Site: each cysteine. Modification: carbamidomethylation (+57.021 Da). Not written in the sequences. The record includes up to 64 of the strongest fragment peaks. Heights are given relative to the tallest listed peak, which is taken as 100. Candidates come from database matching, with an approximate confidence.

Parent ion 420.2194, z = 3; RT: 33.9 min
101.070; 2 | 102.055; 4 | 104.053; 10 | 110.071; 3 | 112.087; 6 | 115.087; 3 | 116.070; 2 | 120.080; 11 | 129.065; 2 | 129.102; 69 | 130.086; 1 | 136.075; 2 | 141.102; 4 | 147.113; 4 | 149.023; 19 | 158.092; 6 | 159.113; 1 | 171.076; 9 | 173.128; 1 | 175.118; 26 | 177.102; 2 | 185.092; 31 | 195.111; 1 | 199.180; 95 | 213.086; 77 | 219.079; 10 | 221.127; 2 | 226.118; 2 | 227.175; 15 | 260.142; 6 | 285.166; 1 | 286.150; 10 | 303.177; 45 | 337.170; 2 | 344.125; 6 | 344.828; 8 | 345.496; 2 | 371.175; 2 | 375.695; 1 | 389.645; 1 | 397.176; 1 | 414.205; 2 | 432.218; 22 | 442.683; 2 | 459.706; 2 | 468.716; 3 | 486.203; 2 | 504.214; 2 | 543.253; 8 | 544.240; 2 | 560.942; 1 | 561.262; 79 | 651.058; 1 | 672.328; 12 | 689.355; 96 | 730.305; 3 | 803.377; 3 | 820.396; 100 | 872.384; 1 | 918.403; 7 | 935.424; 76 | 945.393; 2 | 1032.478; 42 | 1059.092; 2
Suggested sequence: LLPDMKEEQR (confidence 0.99)
Modifications: none
Mass error: -1.9 ppm
Observed mass: 1257.636 Da
Fragment matches:
101.070; 2 <imm Q> | 102.055; 4 <imm E> | 104.053; 10 <imm M> | 110.071; 3 <none> | 112.087; 6 <imm R-NH3> | 115.087; 3 <none> | 116.070; 2 <none> | 120.080; 11 <none> | 129.065; 2 <none> | 129.102; 69 <none> | 130.086; 1 <none> | 136.075; 2 <none> | 141.102; 4 <none> | 147.113; 4 <none> | 149.023; 19 <none> | 158.092; 6 <y(1)-NH3> | 159.113; 1 <none> | 171.076; 9 <none> | 173.128; 1 <none> | 175.118; 26 <y(1)> | 177.102; 2 <none> | 185.092; 31 <internal-PD-CO> | 195.111; 1 <none> | 199.180; 95 <a(2)> | 213.086; 77 <internal-PD> | 219.079; 10 <none> | 221.127; 2 <none> | 226.118; 2 <none> | 227.175; 15 <b(2)> | 260.142; 6 <internal-MK> | 285.166; 1 <y(2)-H2O> | 286.150; 10 <y(2)-NH3> | 303.177; 45 <y(2)> | 337.170; 2 <none> | 344.125; 6 <internal-PDM> | 344.828; 8 <y(8)³⁺> | 345.496; 2 <none> | 371.175; 2 <none> | 375.695; 1 <none> | 389.645; 1 <none> | 397.176; 1 <none> | 414.205; 2 <y(3)-H2O> | 432.218; 22 <y(3)> | 442.683; 2 <none> | 459.706; 2 <y(7)-NH3²⁺> | 468.716; 3 <none> | 486.203; 2 <none> | 504.214; 2 <internal-DMKE> | 543.253; 8 <y(4)-H2O> | 544.240; 2 <none> | 560.942; 1 <none> | 561.262; 79 <y(4)> | 651.058; 1 <none> | 672.328; 12 <y(5)-NH3> | 689.355; 96 <y(5)> | 730.305; 3 <internal-PDMKEE> | 803.377; 3 <y(6)-NH3> | 820.396; 100 <y(6)> | 872.384; 1 <none> | 918.403; 7 <y(7)-NH3> | 935.424; 76 <y(7)> | 945.393; 2 <none> | 1032.478; 42 <y(8)> | 1059.092; 2 <none>

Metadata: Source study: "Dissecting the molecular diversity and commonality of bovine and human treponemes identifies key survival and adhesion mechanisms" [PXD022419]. Conditions of this sample: material: cell pellet. Peptides were produced with trypsin as the protease. The peptides were measured on Q Exactive.